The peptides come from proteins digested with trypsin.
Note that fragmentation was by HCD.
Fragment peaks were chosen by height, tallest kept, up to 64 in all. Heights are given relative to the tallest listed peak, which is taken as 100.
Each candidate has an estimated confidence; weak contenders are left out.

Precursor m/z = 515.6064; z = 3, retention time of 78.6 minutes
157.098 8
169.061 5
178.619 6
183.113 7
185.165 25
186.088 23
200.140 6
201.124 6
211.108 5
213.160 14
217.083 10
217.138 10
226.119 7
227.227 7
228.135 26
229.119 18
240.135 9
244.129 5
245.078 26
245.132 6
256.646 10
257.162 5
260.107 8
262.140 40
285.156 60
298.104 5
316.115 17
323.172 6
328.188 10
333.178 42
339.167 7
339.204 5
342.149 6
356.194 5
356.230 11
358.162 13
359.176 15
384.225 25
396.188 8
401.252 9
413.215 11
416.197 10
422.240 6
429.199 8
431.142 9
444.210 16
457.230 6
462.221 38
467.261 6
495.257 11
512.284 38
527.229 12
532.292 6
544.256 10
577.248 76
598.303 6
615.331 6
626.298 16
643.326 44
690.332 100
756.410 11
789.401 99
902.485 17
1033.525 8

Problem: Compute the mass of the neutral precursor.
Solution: 1543.797 Da. Working: subtract the proton mass 1.00728 from the m/z, then multiply by 3.

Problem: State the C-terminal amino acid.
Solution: Lysine, written K.

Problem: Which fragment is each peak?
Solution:
b2	157.098
int(IV-CO)	185.165
int(GQ)	186.088
int(QV-CO)	200.140
int(LD-CO)	201.124
int(IV)	213.160
int(DE-CO)	217.083
int(MI-CO)	217.138
int(QV)	228.135
int(LD)	229.119
y2-H2O	244.129
int(DE)	245.078
int(MI)	245.132
a3	257.162
int(QM)	260.107
y2	262.140
b3	285.156
int(DEA-H2O)	298.104
int(DEA)	316.115
int(VLD)	328.188
y3	333.178
int(QVQ)	356.194
a4	356.230
int(LDE)	358.162
int(VQM)	359.176
b4	384.225
int(GQVQ)	413.215
int(LDEA)	429.199
int(DEAD)	431.142
y4-H2O	444.210
int(VLDE)	457.230
y4	462.221
b5-NH3	495.257
b5	512.284
y5	577.248
a6	615.331
b6-NH3	626.298
b6	643.326
y6	690.332
b7	756.410
y7	789.401
y8	902.485
y9	1033.525

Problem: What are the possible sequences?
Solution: VGQVQMIVLDEADK
Est. probability: 0.99

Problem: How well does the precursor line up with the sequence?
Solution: Computed m/z 515.6045, giving +3.7 ppm error.

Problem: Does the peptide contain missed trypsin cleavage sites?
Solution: None present.

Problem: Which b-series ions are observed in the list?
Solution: b2, b3, b4, b5, b6 and b7.